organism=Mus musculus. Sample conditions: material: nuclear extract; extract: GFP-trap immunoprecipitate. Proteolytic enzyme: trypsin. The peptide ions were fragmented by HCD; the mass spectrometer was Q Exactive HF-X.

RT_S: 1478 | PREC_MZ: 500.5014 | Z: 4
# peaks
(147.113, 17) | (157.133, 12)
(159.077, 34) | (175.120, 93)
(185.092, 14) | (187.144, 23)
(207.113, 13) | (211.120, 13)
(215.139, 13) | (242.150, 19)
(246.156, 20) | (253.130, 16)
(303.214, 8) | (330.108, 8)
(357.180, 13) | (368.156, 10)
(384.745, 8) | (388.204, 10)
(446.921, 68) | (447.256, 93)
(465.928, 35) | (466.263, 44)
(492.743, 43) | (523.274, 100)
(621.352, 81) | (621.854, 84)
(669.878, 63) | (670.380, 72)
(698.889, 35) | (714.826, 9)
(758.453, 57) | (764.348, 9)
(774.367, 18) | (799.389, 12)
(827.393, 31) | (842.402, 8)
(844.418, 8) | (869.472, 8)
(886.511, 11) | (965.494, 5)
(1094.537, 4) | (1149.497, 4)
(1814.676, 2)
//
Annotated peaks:
175.120  y1
523.274  y4
965.494  y8
1094.537  y9
842.402  y15^2
215.139  b2
844.418  b16^2
187.144  a2
First choice: ITTDSASTKETNNIPNHR
Assignment confidence: 90%
Calculated monoisotopic mass: 1997.9766 Da
Precursor error: -0.1 ppm
Share of listed intensity explained: 20%
Bond coverage: 7 of 17
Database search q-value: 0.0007
Neutral mass: 1997.976 Da
Residues whose order the peaks leave open: I1-T2, D4-K9, T11-I14, P15-N16